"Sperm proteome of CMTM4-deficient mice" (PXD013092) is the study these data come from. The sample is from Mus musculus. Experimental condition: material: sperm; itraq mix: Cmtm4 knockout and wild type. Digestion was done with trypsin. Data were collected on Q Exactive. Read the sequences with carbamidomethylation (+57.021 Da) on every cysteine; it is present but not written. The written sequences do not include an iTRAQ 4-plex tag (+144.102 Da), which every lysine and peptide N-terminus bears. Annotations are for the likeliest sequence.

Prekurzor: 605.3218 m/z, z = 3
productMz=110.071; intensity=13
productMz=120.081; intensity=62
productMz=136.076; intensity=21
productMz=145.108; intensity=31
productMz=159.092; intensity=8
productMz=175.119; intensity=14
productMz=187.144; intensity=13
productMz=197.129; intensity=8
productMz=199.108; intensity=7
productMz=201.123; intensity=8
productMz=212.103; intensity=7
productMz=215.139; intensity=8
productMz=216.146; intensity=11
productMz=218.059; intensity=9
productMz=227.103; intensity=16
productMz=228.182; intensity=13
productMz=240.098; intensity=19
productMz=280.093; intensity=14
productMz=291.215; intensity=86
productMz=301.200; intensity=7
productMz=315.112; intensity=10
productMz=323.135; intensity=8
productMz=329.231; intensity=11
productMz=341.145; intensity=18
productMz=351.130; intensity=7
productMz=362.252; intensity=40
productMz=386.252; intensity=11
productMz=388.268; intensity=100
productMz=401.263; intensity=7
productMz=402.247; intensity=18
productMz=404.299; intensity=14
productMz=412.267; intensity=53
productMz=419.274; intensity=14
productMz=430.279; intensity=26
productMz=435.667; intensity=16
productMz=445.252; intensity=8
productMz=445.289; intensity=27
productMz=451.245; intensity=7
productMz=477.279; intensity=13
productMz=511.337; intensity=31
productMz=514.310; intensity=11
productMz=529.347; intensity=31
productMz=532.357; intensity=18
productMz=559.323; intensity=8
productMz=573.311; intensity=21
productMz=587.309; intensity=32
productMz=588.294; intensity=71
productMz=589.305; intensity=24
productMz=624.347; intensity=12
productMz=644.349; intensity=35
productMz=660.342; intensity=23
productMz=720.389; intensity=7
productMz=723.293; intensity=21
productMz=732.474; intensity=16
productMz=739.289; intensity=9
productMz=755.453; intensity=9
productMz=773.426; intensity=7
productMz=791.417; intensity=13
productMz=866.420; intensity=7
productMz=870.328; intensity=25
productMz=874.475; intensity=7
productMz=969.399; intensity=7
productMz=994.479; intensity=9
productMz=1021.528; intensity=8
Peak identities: intact tag (145.11), y1 (291.22), y2-H2O (401.26), y2-NH3 (402.25), y2 (419.27), y3 (532.36), b5 (723.29), y5 (732.47), b6 (870.33), b7 (969.40)
Peptide call: MDMSNM[+15.9949]VLSLIQK - 40%; M[+15.9949]DMSNMVLSLIQK - 35%; MDM[+15.9949]SNMVLSLIQK - 20%
Measured neutral mass: 1812.944 Da